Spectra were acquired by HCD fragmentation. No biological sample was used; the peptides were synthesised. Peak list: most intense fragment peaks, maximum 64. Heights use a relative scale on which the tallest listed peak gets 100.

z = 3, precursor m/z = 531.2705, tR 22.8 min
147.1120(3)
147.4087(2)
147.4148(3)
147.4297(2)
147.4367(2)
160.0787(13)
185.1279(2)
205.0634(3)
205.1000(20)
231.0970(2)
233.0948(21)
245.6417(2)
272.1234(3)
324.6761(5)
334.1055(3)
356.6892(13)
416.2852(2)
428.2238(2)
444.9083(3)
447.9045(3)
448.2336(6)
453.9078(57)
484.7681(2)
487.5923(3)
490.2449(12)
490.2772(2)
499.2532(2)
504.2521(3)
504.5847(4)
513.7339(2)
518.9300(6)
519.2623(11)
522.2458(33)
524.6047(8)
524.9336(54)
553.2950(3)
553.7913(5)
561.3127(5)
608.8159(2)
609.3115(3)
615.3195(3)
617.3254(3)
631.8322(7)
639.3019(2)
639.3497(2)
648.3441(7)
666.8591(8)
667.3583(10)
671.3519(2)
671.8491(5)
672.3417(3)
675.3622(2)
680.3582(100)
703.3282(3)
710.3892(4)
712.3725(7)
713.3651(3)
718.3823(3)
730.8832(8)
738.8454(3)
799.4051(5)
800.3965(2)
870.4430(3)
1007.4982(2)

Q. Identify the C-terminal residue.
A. Arginine, i.e. R.

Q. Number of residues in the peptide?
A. The peptide has 15 residues.

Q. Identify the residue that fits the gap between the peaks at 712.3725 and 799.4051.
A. Gap 87.0326: serine (S), residue mass 87.0320.

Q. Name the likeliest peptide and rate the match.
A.
- MTPGVVHASPPQSQR, 0.99

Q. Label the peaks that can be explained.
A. 615.32 [y5], 712.37 [y6], 356.69 [y6^2+], 799.41 [y7], 870.44 [y8], 1007.50 [y9], 504.25 [y9^2+], 553.79 [y10^2+], 631.83 [y12^2+], 680.36 [y13^2+], 453.91 [y13^3+], 730.88 [y14^2+], 487.59 [y14^3+], 233.09 [b2], 671.35 [y13-H2O^2+], 671.85 [y13-NH3^2+], 205.10 [a2], 490.28 [internal PGVVH], 561.31 [internal PGVVHA]